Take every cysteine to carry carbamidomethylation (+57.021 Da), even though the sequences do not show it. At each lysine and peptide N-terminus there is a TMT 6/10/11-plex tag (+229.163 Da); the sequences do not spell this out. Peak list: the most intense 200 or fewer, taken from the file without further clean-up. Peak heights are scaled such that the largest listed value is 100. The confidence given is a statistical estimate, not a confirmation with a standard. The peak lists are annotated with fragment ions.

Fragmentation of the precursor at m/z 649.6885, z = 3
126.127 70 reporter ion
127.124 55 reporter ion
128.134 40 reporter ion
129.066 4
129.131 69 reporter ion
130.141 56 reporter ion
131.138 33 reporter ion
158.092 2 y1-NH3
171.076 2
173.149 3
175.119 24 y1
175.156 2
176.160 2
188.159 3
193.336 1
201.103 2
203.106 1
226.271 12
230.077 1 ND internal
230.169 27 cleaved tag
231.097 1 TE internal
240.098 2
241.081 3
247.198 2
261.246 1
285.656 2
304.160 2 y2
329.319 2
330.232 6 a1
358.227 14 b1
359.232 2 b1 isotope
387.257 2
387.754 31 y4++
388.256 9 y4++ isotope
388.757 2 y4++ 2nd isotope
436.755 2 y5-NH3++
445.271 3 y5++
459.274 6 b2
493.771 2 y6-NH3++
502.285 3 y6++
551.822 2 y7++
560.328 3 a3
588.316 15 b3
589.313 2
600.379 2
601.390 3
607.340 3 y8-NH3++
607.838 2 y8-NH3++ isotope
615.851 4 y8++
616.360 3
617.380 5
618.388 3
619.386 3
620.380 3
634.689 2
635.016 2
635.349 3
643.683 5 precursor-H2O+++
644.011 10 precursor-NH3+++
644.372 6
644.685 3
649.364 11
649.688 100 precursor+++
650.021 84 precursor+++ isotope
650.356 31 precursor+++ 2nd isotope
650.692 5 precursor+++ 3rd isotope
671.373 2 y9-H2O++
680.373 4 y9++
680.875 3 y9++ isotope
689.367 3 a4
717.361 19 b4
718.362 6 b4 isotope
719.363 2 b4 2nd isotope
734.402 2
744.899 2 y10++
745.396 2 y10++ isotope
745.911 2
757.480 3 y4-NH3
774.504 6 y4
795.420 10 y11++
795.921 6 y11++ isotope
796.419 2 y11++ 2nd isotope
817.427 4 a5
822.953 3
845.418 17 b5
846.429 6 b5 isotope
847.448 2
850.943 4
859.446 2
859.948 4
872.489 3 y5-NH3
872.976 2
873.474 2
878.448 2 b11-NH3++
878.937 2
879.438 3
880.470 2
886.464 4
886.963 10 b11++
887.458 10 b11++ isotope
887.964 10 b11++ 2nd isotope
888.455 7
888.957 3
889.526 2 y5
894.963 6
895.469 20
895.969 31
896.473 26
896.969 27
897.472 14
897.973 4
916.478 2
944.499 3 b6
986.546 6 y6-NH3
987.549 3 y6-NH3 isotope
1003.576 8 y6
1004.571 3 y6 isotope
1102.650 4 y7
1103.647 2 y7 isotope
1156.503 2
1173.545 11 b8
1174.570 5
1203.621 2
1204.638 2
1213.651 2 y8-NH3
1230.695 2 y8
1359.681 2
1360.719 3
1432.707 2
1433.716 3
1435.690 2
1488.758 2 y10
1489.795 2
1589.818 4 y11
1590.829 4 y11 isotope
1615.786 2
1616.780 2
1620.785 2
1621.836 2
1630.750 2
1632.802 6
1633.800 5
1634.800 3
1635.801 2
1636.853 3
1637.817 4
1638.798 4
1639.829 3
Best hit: QTEEQVNDLKER, probability 0.99
PTMs: only the fixed ones
Formula: C76[13C]8H141N21[15N]2O29
Theoretical neutral mass: 1946.0475 Da
Share of listed intensity explained: 73%
Cleavages seen: 10 of 11
Source protein: Nucleoprotein TPR (TPR, P12270)
Protein's organism: Homo sapiens
Precursor neutral mass: 1946.044 Da

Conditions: The sample material stems from Homo sapiens. Experimental condition: strain: SaOS-2; material: osteosarcoma cells; tmt mix: MST4 overexpression and empty vector control, three replicates each. For digestion, trypsin was used. The instrument was Orbitrap Fusion, and the fragmentation method was HCD.